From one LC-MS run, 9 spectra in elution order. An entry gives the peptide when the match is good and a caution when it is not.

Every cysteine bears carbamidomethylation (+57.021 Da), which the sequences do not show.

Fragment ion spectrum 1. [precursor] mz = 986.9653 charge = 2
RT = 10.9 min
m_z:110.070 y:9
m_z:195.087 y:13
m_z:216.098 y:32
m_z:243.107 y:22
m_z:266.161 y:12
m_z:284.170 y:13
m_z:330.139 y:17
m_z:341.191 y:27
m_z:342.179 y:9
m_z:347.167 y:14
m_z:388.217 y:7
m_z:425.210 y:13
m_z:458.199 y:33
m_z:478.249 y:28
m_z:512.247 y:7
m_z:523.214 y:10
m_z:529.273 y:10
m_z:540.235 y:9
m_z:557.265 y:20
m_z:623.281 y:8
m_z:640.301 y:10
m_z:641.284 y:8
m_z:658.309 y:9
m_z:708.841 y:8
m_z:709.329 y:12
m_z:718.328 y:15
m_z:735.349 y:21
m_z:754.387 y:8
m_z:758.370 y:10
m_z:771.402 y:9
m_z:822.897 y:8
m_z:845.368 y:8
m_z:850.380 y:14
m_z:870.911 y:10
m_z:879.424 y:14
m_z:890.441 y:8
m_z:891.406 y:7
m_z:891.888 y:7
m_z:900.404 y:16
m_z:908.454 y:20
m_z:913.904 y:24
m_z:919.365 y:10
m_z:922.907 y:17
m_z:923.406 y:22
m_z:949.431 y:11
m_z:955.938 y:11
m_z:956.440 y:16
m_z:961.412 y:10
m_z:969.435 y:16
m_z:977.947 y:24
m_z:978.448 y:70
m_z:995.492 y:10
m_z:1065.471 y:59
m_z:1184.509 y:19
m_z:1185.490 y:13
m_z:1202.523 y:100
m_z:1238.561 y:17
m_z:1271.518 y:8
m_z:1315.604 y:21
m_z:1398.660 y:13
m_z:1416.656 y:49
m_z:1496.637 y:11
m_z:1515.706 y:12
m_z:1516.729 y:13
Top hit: SQNQVTIHSQDQEHGHK - 0.99
Ions assigned: 110.070 = Imm-H | 195.087 = internal-HG | 216.098 = b2+ | 243.107 = internal-QN | 266.161 = y2-H2O+ | 284.170 = y2+ | 330.139 = b3+ | 341.191 = y3+ | 458.199 = b4+ | 478.249 = y4+ | 529.273 = a5+ | 540.235 = b5-NH3+ | 557.265 = b5+ | 640.301 = b6-H2O+ | 641.284 = b6-NH3+ | 658.309 = b6+ | 708.841 = y12++ | 718.328 = y6-NH3+ | 735.349 = y6+ | 754.387 = b7-NH3+ | 758.370 = y13++ | 771.402 = b7+ | 845.368 = b15++ | 850.380 = y7+ | 870.911 = y15-NH3++ | 879.424 = y15++ | 890.441 = b8-H2O+ | 908.454 = b8+ | 913.904 = b16++ | 961.412 = y8-NH3+ | 977.947 = p-H2O++ | 978.448 = y8+ | 995.492 = b9+ | 1065.471 = y9+ | 1184.509 = y10-H2O+ | 1185.490 = y10-NH3+ | 1202.523 = y10+ | 1238.561 = b11+ | 1315.604 = y11+ | 1398.660 = y12-H2O+ | 1416.656 = y12+ | 1515.706 = y13+

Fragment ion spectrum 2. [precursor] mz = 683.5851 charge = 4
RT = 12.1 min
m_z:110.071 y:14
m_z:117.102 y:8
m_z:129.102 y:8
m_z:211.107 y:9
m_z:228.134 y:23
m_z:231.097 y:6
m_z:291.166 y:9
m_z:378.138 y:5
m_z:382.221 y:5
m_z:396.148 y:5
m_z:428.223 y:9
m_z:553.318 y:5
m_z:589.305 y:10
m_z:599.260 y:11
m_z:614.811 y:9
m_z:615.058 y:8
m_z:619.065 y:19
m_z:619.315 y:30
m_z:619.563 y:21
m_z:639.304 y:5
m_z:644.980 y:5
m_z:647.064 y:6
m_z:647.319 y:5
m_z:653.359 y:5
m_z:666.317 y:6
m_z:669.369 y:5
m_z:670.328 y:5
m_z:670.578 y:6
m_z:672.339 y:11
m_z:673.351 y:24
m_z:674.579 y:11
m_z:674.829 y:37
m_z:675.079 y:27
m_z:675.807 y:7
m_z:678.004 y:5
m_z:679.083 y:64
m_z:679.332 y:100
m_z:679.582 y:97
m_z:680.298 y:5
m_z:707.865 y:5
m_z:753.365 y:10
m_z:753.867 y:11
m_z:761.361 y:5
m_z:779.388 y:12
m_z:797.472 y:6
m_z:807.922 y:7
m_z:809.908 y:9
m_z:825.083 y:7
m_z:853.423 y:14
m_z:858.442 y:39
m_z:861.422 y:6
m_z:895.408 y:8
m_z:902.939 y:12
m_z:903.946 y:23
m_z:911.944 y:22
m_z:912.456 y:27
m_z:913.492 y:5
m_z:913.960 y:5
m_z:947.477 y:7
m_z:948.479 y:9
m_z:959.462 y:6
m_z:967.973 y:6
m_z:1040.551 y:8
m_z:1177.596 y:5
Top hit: EEHSSKVQTSLCPAHQDKLQHGSK - 0.99
Ions assigned: 110.071 = Imm-H | 129.102 = y1-H2O+ | 231.097 = a2+ | 291.166 = y3+ | 378.138 = b3-H2O+ | 396.148 = b3+ | 428.223 = y4+ | 589.305 = y10++ | 619.065 = y22++++ | 619.315 = y22++++ isotope | 619.563 = y22++++ 2nd isotope | 669.369 = y6+ | 673.351 = y12++ | 679.083 = p-H2O++++ | 679.332 = p-NH3++++ | 679.582 = p-NH3++++ isotope | 680.298 = b6-H2O+ | 753.365 = y13++ | 753.867 = y13++ isotope | 779.388 = y21+++ | 797.472 = y7+ | 809.908 = y14++ | 825.083 = y22+++ | 853.423 = y15++ | 903.946 = y16++ | 959.462 = y17-NH3++ | 967.973 = y17++ | 1040.551 = y9+ | 1177.596 = y10+

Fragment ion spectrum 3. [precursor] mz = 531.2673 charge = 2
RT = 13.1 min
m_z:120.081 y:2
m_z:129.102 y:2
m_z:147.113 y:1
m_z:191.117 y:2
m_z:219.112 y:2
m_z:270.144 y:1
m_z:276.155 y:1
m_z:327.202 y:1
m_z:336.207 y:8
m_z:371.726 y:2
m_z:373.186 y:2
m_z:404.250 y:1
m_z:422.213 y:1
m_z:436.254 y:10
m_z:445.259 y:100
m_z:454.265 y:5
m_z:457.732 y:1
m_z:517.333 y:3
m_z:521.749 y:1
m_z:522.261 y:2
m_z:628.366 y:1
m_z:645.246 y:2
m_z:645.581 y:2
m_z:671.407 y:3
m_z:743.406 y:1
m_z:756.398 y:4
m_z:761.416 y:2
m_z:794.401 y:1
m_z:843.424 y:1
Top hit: unknown

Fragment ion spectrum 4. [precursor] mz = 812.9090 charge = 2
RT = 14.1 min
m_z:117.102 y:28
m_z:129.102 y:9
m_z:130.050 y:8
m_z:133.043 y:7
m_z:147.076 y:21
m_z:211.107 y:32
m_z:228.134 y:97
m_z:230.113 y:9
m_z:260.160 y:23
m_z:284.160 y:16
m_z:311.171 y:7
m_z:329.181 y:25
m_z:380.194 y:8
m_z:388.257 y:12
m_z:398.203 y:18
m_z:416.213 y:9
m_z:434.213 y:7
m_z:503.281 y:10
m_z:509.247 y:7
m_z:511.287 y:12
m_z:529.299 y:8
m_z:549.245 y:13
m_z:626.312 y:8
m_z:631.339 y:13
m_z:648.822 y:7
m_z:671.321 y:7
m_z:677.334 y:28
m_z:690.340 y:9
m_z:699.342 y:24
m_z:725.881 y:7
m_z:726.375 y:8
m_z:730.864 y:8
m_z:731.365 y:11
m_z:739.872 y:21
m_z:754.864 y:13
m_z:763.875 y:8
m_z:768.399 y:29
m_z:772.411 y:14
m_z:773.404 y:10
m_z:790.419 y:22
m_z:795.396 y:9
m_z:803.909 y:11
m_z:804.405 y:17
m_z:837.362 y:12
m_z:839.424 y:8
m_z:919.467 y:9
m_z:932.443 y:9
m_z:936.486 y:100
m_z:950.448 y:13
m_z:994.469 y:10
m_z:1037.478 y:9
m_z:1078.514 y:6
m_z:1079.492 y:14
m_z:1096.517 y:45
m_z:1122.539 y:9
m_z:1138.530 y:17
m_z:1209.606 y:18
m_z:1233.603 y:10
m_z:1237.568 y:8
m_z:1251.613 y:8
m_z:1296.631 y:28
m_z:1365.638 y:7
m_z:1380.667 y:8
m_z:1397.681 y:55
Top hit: no confident match

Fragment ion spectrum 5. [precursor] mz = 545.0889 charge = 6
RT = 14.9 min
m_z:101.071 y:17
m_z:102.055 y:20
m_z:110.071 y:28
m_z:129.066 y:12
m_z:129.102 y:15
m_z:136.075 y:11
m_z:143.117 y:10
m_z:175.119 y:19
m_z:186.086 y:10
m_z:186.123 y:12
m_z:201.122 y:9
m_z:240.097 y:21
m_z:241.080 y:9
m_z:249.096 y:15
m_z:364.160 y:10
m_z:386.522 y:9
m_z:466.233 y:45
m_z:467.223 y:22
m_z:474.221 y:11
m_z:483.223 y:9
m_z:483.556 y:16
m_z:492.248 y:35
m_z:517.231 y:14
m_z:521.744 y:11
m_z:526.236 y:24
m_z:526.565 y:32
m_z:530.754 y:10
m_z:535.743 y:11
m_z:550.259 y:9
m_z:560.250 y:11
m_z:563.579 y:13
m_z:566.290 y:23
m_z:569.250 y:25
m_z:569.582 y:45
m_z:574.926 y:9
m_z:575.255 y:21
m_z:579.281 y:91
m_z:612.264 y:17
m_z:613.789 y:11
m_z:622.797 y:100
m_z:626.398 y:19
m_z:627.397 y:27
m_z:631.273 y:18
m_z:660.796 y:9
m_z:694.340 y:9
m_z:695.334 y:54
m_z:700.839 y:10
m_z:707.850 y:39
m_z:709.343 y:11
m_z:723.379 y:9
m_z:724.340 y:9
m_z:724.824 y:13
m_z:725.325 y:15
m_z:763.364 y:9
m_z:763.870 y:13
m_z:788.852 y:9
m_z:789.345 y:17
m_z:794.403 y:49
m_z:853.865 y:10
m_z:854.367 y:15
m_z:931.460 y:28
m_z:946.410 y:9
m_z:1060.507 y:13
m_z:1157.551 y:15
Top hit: QQLHGQEQGHHGQEEQGLSPEHVEVYER - 0.90
Ions assigned: 101.071 = a1+ | 102.055 = Imm-E | 110.071 = Imm-H | 136.075 = Imm-Y | 175.119 = y1+ | 186.086 = internal-GQ | 201.122 = internal-LS | 240.097 = b2-NH3+ | 364.160 = internal-PEH | 386.522 = y9+++ | 466.233 = y7++ | 467.223 = y3+ | 483.556 = y25^6 | 530.754 = y8++ | 566.290 = y4+ | 575.255 = b15+++ | 579.281 = y9++ | 613.789 = y10-H2O++ | 622.797 = y10++ | 660.796 = b12-NH3++ | 695.334 = y5+ | 707.850 = y12++ | 724.824 = b13-NH3++ | 725.325 = b13-NH3++ isotope | 763.364 = y13-NH3++ | 763.870 = y13-NH3++ isotope | 788.852 = b14-H2O++ | 789.345 = b14-NH3++ | 794.403 = y6+ | 853.865 = b15-NH3++ | 854.367 = b15-NH3++ isotope | 931.460 = y7+ | 946.410 = b17-NH3++ | 1060.507 = y8+ | 1157.551 = y9+

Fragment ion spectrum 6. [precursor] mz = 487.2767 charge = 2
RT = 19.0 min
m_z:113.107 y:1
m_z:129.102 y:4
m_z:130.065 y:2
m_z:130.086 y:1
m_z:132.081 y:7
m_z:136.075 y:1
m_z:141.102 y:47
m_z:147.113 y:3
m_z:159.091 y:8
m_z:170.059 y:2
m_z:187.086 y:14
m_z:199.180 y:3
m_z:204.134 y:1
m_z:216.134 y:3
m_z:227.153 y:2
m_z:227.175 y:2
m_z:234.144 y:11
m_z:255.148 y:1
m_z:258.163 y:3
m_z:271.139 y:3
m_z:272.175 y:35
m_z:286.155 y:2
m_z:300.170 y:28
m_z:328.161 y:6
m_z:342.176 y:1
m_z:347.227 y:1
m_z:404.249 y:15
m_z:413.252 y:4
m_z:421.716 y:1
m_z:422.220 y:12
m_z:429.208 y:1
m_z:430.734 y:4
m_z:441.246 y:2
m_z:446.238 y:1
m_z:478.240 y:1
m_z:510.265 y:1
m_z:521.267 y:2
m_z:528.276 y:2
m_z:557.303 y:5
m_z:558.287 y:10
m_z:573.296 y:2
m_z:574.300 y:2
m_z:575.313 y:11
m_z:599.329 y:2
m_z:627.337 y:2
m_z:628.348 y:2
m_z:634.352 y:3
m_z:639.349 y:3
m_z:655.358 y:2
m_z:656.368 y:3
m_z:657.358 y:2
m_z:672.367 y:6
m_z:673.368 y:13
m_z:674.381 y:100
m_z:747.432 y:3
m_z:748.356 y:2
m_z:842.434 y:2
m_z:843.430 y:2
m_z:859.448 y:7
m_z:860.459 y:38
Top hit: no confident match

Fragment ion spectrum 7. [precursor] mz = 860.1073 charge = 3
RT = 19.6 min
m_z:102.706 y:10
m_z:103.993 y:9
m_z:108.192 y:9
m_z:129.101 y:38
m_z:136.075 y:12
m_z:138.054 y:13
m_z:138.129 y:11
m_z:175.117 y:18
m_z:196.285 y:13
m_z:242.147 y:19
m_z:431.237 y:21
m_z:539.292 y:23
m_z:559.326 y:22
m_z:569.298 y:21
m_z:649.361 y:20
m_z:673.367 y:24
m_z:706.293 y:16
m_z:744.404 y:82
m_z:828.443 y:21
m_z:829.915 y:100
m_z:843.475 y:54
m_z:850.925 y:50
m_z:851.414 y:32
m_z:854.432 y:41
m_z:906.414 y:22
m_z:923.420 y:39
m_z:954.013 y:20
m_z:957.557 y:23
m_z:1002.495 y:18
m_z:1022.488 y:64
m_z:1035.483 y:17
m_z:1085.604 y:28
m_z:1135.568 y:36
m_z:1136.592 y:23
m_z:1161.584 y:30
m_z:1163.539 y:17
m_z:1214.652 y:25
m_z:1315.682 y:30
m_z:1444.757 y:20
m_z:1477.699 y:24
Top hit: KQGGSQSSYVLQTEELVANKQQR - 0.90
Ions assigned: 136.075 = Imm-Y | 175.117 = y1+ | 242.147 = internal-LQ | 431.237 = y3+ | 559.326 = y4+ | 673.367 = y5+ | 744.404 = y6+ | 828.443 = y14++ | 843.475 = y7+ | 854.432 = p-NH3+++ | 923.420 = b9+ | 1022.488 = b10+ | 1085.604 = y9+ | 1135.568 = b11+ | 1161.584 = y21++ | 1214.652 = y10+ | 1315.682 = y11+

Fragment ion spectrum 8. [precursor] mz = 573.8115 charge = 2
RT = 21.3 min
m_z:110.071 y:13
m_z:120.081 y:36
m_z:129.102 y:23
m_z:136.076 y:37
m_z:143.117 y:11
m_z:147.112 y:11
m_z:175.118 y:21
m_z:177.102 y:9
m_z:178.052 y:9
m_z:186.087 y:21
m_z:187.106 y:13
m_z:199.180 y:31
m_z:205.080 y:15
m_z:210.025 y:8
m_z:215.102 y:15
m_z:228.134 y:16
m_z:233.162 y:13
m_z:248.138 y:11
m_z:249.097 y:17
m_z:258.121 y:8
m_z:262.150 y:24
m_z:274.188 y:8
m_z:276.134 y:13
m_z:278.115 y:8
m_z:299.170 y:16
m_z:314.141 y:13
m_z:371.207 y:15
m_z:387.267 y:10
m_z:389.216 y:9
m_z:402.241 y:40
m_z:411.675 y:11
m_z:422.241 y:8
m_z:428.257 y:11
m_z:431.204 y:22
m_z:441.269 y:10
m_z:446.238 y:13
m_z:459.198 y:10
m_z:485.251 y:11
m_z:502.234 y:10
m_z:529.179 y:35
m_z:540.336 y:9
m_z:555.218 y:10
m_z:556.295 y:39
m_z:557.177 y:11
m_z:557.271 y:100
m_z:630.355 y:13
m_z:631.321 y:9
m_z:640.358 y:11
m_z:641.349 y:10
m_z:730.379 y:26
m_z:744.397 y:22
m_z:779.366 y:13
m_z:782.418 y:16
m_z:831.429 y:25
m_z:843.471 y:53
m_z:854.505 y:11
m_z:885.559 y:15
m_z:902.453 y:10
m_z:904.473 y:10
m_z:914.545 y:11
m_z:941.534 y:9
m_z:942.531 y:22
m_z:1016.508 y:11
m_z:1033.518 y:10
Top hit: TLTSNLNEVR - 0.65
Ions assigned: 175.118 = y1+ | 274.188 = y2+ | 630.355 = b6+ | 744.397 = b7+ | 831.429 = y7+

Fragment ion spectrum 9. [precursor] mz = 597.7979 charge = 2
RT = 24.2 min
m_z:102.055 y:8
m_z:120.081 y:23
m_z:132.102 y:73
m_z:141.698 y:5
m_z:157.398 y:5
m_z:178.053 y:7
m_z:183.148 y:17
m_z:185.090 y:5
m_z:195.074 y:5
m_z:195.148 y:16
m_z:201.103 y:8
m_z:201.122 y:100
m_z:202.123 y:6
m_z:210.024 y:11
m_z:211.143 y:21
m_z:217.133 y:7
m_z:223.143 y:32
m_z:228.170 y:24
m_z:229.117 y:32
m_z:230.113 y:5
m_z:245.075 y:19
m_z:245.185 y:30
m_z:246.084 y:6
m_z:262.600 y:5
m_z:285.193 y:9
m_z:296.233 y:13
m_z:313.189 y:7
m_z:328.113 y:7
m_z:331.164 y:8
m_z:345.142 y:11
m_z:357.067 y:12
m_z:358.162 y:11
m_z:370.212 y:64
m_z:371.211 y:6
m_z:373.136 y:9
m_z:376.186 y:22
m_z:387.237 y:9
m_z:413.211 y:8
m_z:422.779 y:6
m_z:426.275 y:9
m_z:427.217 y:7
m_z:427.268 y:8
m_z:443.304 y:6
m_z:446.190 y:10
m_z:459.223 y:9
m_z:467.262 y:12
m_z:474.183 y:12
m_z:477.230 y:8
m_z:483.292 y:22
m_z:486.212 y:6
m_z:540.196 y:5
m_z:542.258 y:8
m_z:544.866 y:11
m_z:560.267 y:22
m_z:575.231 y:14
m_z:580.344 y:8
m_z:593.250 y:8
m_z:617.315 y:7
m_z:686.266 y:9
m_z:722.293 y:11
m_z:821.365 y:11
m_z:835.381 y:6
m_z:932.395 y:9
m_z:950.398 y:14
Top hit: NTGMNMSITLI - 0.45
Ions assigned: 132.102 = y1+ | 245.185 = y2+ | 932.395 = b9-H2O+ | 950.398 = b9+

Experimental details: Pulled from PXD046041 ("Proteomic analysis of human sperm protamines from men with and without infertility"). Organism: Homo sapiens. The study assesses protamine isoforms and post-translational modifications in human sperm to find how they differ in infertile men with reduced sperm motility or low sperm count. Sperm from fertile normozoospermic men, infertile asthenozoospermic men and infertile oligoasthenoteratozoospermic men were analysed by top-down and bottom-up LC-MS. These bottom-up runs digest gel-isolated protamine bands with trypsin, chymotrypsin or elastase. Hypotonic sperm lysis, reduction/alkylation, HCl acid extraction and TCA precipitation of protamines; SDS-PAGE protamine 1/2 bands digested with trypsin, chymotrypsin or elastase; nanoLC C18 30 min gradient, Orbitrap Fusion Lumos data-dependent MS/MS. Experimental condition: material: sperm; extract: acid-extracted protamines, gel bands of protamine 1 and 2. Proteolysis: trypsin. Instrument for these spectra: Orbitrap Fusion Lumos.